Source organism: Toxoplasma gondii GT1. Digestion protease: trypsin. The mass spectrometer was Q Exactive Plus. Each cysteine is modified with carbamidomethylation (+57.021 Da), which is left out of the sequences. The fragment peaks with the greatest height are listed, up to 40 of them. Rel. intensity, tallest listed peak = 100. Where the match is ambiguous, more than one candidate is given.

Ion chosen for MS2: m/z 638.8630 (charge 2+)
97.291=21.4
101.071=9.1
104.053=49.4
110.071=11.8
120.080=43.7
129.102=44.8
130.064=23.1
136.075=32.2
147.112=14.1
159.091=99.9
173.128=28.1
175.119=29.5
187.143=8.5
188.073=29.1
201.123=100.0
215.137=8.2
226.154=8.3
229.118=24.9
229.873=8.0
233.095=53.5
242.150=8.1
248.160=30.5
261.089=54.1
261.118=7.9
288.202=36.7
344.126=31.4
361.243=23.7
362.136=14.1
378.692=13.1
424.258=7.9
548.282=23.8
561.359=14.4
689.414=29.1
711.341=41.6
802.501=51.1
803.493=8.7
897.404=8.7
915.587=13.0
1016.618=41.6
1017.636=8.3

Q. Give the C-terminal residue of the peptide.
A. Lysine [K].

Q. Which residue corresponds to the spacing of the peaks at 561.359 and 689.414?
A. The gap is 128.055, which matches glutamine (Q), residue mass 128.059.

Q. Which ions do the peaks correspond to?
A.
m/z 147.11: y1 +K
m/z 248.16: y2 +T
m/z 361.24: y3 +L
m/z 561.36: y5 +SL
m/z 689.41: y6 +Q
m/z 802.50: y7 +L
m/z 915.59: y8 +L
m/z 261.09: b2 +ME
m/z 362.14: b3 +T
m/z 129.10: y1-H2O
m/z 344.13: b3-H2O
m/z 233.10: a2
m/z 101.07: imm Q
m/z 104.05: imm M

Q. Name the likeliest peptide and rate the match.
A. METLLQSLLTK, firm, 99%